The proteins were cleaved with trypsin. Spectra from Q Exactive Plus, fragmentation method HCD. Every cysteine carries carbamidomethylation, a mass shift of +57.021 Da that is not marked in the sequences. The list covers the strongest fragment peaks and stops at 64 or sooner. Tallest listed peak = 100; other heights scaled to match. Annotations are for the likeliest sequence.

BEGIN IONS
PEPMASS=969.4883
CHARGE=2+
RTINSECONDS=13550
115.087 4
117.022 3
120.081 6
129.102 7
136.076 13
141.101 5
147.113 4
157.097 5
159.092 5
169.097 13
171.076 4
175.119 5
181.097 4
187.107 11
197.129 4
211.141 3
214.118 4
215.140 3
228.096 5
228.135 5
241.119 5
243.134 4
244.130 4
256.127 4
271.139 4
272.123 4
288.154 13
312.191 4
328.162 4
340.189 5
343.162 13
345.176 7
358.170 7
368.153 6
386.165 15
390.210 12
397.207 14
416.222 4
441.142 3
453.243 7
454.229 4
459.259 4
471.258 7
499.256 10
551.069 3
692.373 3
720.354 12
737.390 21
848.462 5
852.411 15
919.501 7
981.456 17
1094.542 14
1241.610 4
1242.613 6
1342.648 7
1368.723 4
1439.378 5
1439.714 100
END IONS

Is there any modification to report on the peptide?
Yes, the peptide has deamidation on N12.

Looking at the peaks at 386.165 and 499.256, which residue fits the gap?
It works out to 113.091, which fits leucine or isoleucine (L/I) (residue mass 113.084).

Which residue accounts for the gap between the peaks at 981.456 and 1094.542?
The observed gap, 113.086, agrees with the residue mass of leucine or isoleucine (L/I), 113.084.

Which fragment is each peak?
mz,ion
175.12,y1+ +R
390.21,y4+ +GSA
737.39,y7+ +SFI
852.41,y8+ +N[Deamidated]
981.46,y9+ +E
1094.54,y10+ +L
1241.61,y11+ +F
1342.65,y12+ +T
1439.71,y13+ +P
720.35,y13++
272.12,b3+ +DGV
386.17,b5+ +GG
499.26,b6+ +L
368.15,b5-H2O+
244.13,a3+
358.17,a5+
129.10,int(GV-CO)
157.10,int(GV)
211.14,int(LP)
214.12,int(GVG)
228.14,int(GGL)
243.13,int(LE)
271.14,int(GVGG)
312.19,int(LPT)
459.26,int(LPTF)
120.08,immonium F
1242.61,y11+ 13C

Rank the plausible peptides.
  DGVGGLPTFLEN[Deamidated]SFIGSAR - 99%

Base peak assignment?
The peak at m/z 1439.714 comes from y13+, that is, the last 13 residues (PTFLENSFIGSAR), charge 1+.